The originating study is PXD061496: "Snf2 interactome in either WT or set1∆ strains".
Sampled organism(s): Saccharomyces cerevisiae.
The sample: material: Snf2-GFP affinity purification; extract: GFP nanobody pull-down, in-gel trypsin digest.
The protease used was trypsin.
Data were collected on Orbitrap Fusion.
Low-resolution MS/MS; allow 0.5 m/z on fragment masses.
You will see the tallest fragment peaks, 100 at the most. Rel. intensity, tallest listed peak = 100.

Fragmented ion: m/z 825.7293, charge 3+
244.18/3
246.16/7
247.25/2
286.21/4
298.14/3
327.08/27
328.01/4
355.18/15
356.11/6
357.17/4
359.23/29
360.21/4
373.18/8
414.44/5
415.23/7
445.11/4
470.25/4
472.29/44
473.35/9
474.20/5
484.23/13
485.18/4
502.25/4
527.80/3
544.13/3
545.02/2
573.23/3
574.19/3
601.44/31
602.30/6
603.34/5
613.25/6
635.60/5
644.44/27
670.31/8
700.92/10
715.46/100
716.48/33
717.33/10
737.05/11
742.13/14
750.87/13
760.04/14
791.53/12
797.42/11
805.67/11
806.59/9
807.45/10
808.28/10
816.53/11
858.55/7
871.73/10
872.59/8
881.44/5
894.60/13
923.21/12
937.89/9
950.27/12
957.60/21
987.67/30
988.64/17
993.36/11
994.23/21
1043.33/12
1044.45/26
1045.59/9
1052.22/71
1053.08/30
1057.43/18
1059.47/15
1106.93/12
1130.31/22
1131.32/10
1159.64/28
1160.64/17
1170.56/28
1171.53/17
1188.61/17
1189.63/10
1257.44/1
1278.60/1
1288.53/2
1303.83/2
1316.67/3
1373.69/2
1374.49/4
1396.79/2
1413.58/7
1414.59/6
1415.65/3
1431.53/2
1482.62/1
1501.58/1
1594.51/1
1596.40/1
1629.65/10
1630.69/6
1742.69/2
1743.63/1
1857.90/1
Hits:
* ESGVEEEEE(+57.02)LKDSEINEILAR, 0.50
* ESGVEEEE(+57.02)ELKDSEINEILAR, 0.15
Too few site-determining ions to place the modification firmly.
Precursor neutral mass: 2474.166 Da
Peak assignments for the leading candidate: y3 at 359.23; y4 at 472.29; y5 at 601.44; y6 at 715.46; y8 at 957.60; y9 at 1044.45; y10 at 1159.64; y11++ at 644.44; y12++ at 700.92; y14++ at 858.55; y15++ at 923.21; y16++ at 987.67; y17++ at 1052.22; y19++ at 1130.31; b4 at 373.18; b5 at 502.25; b10 at 1188.61; b11 at 1316.67; b12 at 1431.53; b13++ at 760.04; b16++ at 937.89; b18++ at 1059.47; y11-H2O++ at 635.60; b4-H2O at 355.18; b5-H2O at 484.23; b6-H2O at 613.25; b9-H2O at 1057.43; b10-H2O at 1170.56; b12-H2O at 1413.58; b13-H2O++ at 750.87; b14-H2O at 1629.65; y3 isotope at 360.21; y4 isotope at 473.35; b5-H2O isotope at 485.18; y5 isotope at 602.30; y9 isotope at 1045.59; y10 isotope at 1160.64; b10-H2O isotope at 1171.53; b10 isotope at 1189.63